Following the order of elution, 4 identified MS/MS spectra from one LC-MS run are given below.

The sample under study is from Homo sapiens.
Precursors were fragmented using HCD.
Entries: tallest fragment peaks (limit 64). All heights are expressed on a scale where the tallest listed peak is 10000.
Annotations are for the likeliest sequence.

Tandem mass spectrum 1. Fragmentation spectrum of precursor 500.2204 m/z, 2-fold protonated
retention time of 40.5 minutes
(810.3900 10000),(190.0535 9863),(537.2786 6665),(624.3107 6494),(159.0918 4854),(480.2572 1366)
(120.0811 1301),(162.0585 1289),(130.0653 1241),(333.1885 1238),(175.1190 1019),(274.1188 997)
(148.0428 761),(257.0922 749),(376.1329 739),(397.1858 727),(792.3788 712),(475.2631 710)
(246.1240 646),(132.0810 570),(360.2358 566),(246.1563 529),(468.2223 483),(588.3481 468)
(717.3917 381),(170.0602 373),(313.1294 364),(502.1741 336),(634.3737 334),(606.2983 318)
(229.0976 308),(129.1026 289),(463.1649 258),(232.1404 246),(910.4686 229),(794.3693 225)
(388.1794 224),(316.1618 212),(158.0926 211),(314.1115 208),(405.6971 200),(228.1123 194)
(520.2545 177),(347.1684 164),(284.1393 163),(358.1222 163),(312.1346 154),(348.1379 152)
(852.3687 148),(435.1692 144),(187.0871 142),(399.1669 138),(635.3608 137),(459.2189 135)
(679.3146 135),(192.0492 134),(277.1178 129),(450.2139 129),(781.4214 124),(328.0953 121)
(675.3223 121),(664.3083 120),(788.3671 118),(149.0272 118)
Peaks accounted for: 120.08 imm F, 158.09 y(1)-NH3+, 159.09 imm W, 162.06 a(1)+, 175.12 y(1)+, 190.05 b(1)+, 246.12 int WS-CO, 246.16 y(2)+, 274.12 int WS, 312.13 b(2)-CH4SO+, 316.16 y(3)-NH3+, 333.19 y(3)+, 348.14 a(2)+, 358.12 b(2)-H2O+, 376.13 b(2)+, 397.19 y(7)-NH3++, 399.17 b(3)-CH4SO+, 405.70 y(7)++, 435.17 a(3)+, 463.16 b(3)+, 468.22 prec-CH4SO++, 480.26 y(4)+, 502.17 b(4)-H2O+, 520.25 y(5)-NH3+, 537.28 y(5)+, 606.30 y(6)-H2O+, 624.31 y(6)+, 792.38 y(7)-H2O+, 810.39 y(7)+
First choice: (+42.01)-M(+15.99)WSGFSAR
Conf.: very high
Calculated monoisotopic mass: 998.4280 Da
Share of listed intensity explained: 83%

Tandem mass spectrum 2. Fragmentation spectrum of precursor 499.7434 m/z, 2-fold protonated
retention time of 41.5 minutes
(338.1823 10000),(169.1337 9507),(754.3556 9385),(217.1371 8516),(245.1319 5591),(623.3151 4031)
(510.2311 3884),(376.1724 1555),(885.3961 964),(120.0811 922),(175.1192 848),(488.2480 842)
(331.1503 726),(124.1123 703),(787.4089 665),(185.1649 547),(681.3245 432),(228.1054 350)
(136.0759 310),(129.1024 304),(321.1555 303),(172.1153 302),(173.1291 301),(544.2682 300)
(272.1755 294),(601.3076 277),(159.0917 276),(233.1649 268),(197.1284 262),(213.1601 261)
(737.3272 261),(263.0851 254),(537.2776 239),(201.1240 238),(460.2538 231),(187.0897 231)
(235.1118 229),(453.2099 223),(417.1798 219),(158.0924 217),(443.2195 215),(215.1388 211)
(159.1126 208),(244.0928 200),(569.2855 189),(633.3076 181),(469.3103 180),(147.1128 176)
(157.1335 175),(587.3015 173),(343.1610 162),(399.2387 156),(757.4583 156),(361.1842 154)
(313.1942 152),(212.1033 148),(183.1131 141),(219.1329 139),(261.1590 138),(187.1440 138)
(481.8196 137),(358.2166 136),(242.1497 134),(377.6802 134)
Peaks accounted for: 136.08 imm Y, 158.09 y(1)-NH3+, 175.12 y(1)+, 217.14 a(2)+, 245.13 b(2)+, 321.16 y(2)-NH3+, 338.18 y(2)+, 376.17 b(3)+, 377.68 y(6)++, 417.18 int MLGD, 453.21 y(3)+, 510.23 y(4)+, 623.32 y(5)+, 737.33 y(6)-NH3+, 754.36 y(6)+, 885.40 y(7)+
First choice: LMMLGDYR
Conf.: very high
Calculated monoisotopic mass: 997.4725 Da
Share of listed intensity explained: 67%
Species: Homo sapiens

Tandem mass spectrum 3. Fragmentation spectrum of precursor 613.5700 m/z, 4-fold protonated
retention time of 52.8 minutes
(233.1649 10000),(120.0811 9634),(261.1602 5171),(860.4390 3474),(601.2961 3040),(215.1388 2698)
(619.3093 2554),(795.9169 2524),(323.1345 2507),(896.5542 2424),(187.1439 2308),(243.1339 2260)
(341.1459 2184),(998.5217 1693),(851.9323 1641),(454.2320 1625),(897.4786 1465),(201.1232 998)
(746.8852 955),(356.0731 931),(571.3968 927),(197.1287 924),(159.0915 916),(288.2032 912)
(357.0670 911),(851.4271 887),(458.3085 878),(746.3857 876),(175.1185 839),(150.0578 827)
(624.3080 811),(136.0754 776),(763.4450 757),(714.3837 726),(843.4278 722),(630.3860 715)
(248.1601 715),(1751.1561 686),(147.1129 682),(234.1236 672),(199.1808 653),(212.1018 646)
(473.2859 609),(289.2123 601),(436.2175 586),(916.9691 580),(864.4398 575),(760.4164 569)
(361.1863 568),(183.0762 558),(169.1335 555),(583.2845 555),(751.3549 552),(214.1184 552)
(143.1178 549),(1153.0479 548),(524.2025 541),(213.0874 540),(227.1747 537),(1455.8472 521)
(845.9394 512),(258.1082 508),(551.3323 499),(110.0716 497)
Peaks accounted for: 110.07 imm H, 120.08 imm F, 150.06 y(1)+, 187.14 int TI-CO, 197.13 int TI-H2O, 199.18 int LL-CO, 215.14 int TI, 227.17 int LL, 233.16 a(2)+, 243.13 int LE, 258.11 int EGA, 261.16 b(2)+, 473.29 y(4)+, 601.30 b(6)-H2O+, 619.31 b(6)+, 714.38 b(7)-H2O+, 746.39 y(12)++, 746.89 y(12)++ isotope, 760.42 y(6)+, 795.92 y(13)++, 843.43 b(8)-H2O+, 851.43 y(14)-H2O++, 851.93 y(14)-NH3++, 860.44 y(14)++, 897.48 y(7)+, 916.97 y(15)++, 998.52 y(8)+
First choice: FLEGATIEVDQIHTHMRPLLM
Conf.: very high
Calculated monoisotopic mass: 2450.2450 Da
Share of listed intensity explained: 65%
Species: Homo sapiens

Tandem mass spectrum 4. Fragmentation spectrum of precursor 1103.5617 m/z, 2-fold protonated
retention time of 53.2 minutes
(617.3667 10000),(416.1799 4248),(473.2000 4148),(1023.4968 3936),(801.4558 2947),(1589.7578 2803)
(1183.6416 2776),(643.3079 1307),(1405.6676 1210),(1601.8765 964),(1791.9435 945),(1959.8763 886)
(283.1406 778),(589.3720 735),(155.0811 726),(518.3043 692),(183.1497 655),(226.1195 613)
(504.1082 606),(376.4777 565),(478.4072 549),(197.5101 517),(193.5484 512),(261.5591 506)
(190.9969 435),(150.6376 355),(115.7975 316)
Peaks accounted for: 155.08 int GP, 226.12 int PGA, 283.14 int GPGA, 416.18 y(5)+, 473.20 y(6)+, 518.30 b(4)+, 589.37 a(5)+, 617.37 b(5)+, 643.31 y(8)+, 801.46 b(7)+, 1023.50 y(11)+, 1183.64 b(11)+, 1405.67 y(15)+, 1589.76 y(17)+
First choice: KFELVPSPPTSPPWGLGPGAGD
Conf.: high
Calculated monoisotopic mass: 2205.1106 Da
Share of listed intensity explained: 83%
Species: Homo sapiens